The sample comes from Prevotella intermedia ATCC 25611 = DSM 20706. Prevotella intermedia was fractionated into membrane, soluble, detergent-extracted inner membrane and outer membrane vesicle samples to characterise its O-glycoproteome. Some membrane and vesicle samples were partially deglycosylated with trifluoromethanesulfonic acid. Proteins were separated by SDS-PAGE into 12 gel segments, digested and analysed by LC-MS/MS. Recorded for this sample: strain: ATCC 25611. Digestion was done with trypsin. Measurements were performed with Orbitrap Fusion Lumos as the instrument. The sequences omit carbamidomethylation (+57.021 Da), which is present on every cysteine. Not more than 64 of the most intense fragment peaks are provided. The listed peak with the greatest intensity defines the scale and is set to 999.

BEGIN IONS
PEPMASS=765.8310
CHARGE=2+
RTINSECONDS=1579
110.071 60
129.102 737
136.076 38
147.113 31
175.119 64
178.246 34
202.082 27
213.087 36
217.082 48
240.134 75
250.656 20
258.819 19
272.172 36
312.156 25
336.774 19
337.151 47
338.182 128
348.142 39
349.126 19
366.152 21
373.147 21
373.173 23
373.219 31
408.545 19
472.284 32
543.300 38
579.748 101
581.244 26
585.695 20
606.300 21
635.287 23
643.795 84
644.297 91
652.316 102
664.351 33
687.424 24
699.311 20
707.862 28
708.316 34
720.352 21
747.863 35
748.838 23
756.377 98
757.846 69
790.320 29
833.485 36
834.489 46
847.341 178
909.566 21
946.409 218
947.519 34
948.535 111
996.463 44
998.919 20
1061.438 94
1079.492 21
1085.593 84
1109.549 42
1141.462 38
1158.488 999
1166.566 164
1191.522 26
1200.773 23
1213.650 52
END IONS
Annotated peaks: 175.12 (y1+); 338.18 (y2+); 790.32 (y5+); 847.34 (y6+); 946.41 (y7+); 1061.44 (y8+); 1158.49 (y9+); 579.75 (y9++); 643.80 (y10++); 708.32 (y11++); 373.17 (b3+); 1141.46 (y9-NH3+); 635.29 (y10-NH3++); 699.31 (y11-H2O++); 217.08 (a2+); 213.09 (internal-PD); 312.16 (internal-PDV); 136.08 (imm. Y); 644.30 (y10++ iso1)
Candidates:
  DEKPDVGCYEYR (0.99)
Chemical formula: C65H95N17O24S | Matched intensity: 47% | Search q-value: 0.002 | Residues whose order the peaks leave open: C8-E10